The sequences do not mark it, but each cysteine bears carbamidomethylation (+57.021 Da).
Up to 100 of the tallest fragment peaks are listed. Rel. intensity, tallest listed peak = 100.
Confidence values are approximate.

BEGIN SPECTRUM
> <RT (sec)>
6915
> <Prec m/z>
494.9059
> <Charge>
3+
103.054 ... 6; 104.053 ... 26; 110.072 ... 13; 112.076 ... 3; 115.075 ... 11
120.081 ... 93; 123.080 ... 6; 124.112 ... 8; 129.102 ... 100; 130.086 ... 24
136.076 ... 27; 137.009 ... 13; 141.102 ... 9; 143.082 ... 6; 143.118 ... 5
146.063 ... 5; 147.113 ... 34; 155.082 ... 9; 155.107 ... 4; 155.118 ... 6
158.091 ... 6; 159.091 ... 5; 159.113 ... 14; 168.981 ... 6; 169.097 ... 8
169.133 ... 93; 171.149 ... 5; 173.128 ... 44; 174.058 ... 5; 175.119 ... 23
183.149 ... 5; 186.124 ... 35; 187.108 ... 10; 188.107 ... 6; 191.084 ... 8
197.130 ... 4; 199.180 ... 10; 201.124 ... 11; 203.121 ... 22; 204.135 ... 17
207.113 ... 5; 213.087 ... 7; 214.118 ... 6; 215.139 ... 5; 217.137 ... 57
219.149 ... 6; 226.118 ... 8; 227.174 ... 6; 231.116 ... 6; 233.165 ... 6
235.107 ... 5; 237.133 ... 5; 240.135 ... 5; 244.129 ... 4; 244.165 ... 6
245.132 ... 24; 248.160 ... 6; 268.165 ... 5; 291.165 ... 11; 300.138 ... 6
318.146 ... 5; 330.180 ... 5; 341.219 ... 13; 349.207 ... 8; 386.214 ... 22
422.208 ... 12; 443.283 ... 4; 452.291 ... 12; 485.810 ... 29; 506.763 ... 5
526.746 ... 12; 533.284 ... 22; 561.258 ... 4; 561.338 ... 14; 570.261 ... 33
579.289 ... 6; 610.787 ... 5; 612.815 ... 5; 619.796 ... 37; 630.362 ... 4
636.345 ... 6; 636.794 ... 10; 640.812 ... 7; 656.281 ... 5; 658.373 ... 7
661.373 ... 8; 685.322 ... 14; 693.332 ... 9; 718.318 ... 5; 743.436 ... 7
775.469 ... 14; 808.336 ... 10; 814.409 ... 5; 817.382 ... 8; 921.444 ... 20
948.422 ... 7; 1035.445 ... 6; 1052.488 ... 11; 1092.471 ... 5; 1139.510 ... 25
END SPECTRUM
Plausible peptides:
1. LMVSMLDRDMSGK (90%)
PTMs: none; Calculated mass: 1481.7040 Da; Mass error: -5.5 ppm; Bond coverage: 10 of 12; Source protein: Sorcin (SRI, F7GSM8); Position in protein: 77-89; Species: Macaca mulatta; Neutral mass: 1481.696 Da
Annotation: 147.113 -> y1 | 204.135 -> y2 | 291.165 -> y3 | 422.208 -> y4 | 693.332 -> y6 | 921.444 -> y8 | 1052.488 -> y9 | 526.746 -> y9(2+) | 1139.510 -> y10 | 570.261 -> y10(2+) | 619.796 -> y11(2+) | 685.322 -> y12(2+) | 245.132 -> b2 | 129.102 -> y1-H2O | 130.086 -> y1-NH3 | 186.124 -> y2-H2O | 187.108 -> y2-NH3 | 561.258 -> y10-H2O(2+) | 610.787 -> y11-H2O(2+) | 217.137 -> a2 | 300.138 -> internal MVS-H2O | 318.146 -> internal MVS | 104.053 -> M immonium

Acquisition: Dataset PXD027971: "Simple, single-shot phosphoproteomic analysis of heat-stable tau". Species in the dataset: Macaca mulatta and Rattus norvegicus. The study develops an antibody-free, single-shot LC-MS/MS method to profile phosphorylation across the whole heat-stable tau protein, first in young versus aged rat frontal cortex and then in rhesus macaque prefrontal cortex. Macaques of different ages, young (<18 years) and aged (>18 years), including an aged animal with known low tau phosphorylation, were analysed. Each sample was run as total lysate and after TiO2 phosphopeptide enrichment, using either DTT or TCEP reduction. Recorded for this sample: material: dorsolateral prefrontal cortex; time: 28.6 years of age; age group: aged; extract: heat-stable fraction, total lysate (unenriched). Proteolysis: trypsin. Which instrument? Q Exactive.